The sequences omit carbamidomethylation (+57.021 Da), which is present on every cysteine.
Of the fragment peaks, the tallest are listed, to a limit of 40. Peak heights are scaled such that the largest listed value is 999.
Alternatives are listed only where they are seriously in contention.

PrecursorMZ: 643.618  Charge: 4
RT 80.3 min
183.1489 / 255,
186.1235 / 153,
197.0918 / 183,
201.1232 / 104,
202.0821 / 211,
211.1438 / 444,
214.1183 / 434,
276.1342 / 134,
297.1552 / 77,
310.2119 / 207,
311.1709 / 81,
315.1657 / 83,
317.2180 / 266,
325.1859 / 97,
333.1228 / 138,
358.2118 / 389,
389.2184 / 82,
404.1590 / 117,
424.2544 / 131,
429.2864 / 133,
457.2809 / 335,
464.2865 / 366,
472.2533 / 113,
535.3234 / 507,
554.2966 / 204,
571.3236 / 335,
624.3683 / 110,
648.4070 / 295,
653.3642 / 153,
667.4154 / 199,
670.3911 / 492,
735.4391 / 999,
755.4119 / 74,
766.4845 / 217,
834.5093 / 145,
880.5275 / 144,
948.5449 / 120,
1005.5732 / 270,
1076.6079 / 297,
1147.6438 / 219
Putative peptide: VNPLFVPLVISNMAAGNVSIAFGLK (prob. 99%)
Mods: none; Chemical formula: C120H195N29O31S; Matched intensity: 95%; Backbone bonds with an ion: 16 of 24; Source protein: 3-oxoacyl-[acyl-carrier-protein] synthase 2 (fabF, A0AAQ2Z629); Protein positions: 129-153; Taxon: Roseburia intestinalis
Explained peaks:
735.44: y7+
535.32: y5+
670.39: b6+
211.14: PL internal
214.12: b2+
358.21: PLF internal
464.29: y4+
457.28: PLFV internal
571.32: b5+
1076.61: y11+
648.41: y6+
1005.57: y10+
317.22: y3+
183.15: PL-CO internal
1147.64: y12+
202.08: SN internal
310.21: VPL internal
554.30: b5-NH3+
667.42: PLFVPL internal
197.09: b2-NH3+
653.36: b6-NH3+
186.12: a2+
834.51: y8+
880.53: b8+
333.12: SNM internal
276.13: AFG internal
424.25: b4+
948.54: y9+
404.16: SNMA internal
472.25: NPLF internal
624.37: PLVISN internal
201.12: IS internal
325.19: NPL internal
315.17: ISN internal
389.22: IAFG internal
311.17: b3+
297.16: ISN-H2O internal

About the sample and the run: Source organism: Roseburia intestinalis L1-82. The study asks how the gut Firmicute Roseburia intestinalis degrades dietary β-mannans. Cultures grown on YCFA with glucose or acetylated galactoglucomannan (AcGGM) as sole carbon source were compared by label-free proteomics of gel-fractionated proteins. Conditions of this sample: strain: L1-82; genome: PRJNA30005; medium: YCFA with 0.5% glucose; time: mid-exponential phase. The digestion used trypsin. Spectra from Q Exactive, fragmentation method HCD.